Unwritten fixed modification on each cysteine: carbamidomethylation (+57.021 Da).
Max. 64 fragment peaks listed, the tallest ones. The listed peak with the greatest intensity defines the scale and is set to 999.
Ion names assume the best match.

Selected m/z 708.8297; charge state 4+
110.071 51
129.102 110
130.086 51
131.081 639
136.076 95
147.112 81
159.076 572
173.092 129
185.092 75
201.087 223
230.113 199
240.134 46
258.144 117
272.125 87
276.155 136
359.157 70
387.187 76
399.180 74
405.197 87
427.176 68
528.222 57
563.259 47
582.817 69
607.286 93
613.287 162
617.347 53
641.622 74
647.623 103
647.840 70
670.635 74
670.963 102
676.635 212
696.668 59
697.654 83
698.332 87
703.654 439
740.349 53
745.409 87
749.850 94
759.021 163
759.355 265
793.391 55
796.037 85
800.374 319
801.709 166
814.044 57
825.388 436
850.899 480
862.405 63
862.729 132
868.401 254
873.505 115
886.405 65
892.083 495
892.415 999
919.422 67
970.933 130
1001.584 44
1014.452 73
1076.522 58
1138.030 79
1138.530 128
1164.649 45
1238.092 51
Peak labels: 129.102 -> y1-H2O | 130.086 -> y1-NH3 | 131.081 -> a2 | 136.076 -> immonium Y | 147.112 -> y1 | 159.076 -> b2 | 173.092 -> int(AE-CO) | 201.087 -> int(AE) | 230.113 -> b3 | 258.144 -> y2-H2O | 272.125 -> int(AAE) | 276.155 -> y2 | 359.157 -> b4 | 387.187 -> y3-H2O | 405.197 -> y3 | 582.817 -> y9²⁺ | 617.347 -> y5 | 745.409 -> y6 | 759.021 -> y18³⁺ | 759.355 -> y18³⁺ iso1 | 793.391 -> y12²⁺ | 801.709 -> y19³⁺ | 825.388 -> y20³⁺ | 868.401 -> y21³⁺ | 873.505 -> y7 | 892.083 -> y22³⁺ | 892.415 -> y22³⁺ iso1 | 1138.030 -> y18²⁺ | 1138.530 -> y18²⁺ iso1
Possible identities: {"SAAEAQGMSREEYEEYQKQLVEEK": "high"}
Modified residues: none
Elemental formula: C119H186N32O46S
Precursor error: -0.8 ppm
Share of listed intensity explained: 61%
Bond coverage: 13 of 23
Protein: Complexin-3 (CPLX3, Q8WVH0)
Organism: Homo sapiens
Measured neutral mass: 2831.290 Da
Order not shown by the fragments: S1-A2, G7-E12, Y13-E15, Y16-Q17, L20-V21

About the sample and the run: Taxon: Homo sapiens. Protease: trypsin. For these spectra the fragmentation method was HCD.